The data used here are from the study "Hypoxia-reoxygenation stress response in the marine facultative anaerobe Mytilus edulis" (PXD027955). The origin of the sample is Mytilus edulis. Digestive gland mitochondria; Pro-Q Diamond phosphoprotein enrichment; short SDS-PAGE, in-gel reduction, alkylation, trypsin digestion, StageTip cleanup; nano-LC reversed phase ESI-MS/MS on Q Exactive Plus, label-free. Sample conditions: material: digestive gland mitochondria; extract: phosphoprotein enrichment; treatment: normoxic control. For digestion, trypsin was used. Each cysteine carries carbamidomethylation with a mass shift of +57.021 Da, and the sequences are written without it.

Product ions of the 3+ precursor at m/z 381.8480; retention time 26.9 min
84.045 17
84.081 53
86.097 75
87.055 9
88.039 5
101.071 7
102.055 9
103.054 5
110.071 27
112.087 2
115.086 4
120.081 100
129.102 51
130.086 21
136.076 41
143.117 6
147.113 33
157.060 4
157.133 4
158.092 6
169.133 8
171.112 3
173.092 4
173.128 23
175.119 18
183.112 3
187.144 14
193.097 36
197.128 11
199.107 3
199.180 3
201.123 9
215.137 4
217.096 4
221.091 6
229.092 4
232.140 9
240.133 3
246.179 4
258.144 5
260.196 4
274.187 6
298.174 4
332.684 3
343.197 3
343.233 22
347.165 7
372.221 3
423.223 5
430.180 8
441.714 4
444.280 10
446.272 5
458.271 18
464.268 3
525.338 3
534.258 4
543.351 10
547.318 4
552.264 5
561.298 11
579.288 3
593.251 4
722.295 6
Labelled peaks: 147.113 y1 | 423.223 y3 | 552.264 y4 | 441.714 y7 2+ | 129.102 y1-H2O | 130.086 y1-NH3 | 258.144 y2-H2O | 534.258 y4-H2O | 84.045 imm(E-H2O) | 84.081 imm(K-NH3) | 87.055 imm(N) | 88.039 imm(D) | 102.055 imm(E) | 120.081 imm(F)
Possible identities:
  FNSDKEFEK (confidence 0.99)
Molecular formula: C51H74N12O18 | Precursor mass error: -1.9 ppm | Share of listed intensity explained: 40% | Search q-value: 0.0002 | Precursor neutral mass: 1142.522 Da | Residues the ladder does not order: F1-N2, S3-K5, F7-E8